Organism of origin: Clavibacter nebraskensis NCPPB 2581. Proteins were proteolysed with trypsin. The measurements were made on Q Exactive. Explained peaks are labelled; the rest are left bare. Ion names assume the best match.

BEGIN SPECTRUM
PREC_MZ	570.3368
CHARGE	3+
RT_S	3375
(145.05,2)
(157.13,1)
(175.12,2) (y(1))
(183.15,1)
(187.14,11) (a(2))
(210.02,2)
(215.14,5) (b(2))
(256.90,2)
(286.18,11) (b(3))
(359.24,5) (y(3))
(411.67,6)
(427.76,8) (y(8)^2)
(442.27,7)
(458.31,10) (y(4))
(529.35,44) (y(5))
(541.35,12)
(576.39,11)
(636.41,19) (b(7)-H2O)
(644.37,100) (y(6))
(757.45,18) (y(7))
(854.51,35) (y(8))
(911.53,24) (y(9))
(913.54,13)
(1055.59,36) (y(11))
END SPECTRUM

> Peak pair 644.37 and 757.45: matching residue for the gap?
Taking the difference yields 113.08, in agreement with leucine or isoleucine (L/I), residue mass 113.08.

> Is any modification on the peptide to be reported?
No, nothing to report.

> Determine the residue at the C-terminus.
Arginine, written R.

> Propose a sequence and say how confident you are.
1) TIALVGVGSGPLDAVALR: confident, 99%

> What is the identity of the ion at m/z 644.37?
m/z 644.37 represents y(6), namely the last 6 residues (DAVALR), charge 1+.

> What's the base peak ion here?
The peak at m/z 644.37 comes from y(6), that is, the last 6 residues (DAVALR), charge 1+.

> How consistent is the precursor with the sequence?
Calculation gives m/z 570.3367, hence an error of +0.1 ppm.